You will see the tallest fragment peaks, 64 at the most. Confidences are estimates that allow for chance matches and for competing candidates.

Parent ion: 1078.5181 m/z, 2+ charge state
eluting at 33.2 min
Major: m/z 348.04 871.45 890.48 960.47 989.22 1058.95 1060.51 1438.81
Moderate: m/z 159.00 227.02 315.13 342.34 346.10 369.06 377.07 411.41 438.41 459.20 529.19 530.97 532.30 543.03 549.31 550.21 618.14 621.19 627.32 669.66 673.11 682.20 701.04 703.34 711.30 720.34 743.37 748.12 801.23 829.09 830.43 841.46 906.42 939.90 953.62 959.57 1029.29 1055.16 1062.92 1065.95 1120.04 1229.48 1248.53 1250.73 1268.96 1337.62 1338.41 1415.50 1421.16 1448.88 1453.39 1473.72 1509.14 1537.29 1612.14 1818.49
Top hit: GTTTNATATSTSTASTAVADAQK
Confidence: fairly confident
Modifications: none
Elemental formula: C85H146N26O39
Precursor mass error: -1.1 ppm
Intensity explained: 22%
Backbone bonds with an ion: 8 of 22
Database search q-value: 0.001
From protein: SAP30-binding protein (Sap30bp, Q02614)
Residues: 230-252
Taxon: Mus musculus
Order not fixed by the main ion series: G1-T2, T3-N5, A6-A8, T11-A14, S15-V18, A19-D20, A21-K23
Labelled peaks: y3 346.10 | y5 532.30 | y9 890.48 | y13 1250.73 | y14 1337.62 | y14^2 669.66 | y15 1438.81 | y15^2 720.34 | y18^2 841.46 | b2 159.00 | b10 906.42 | b6-NH3 529.19

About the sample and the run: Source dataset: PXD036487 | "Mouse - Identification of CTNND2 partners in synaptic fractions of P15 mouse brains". The biological source of the sample is Mus musculus. Sample details: strain: Swiss; material: brain synaptic membrane fraction; time: postnatal day 15. For digestion, trypsin was used. The mass spectrometer used was Orbitrap Fusion, with HCD as the fragmentation method. Fragment m/z values are accurate only to about 0.5.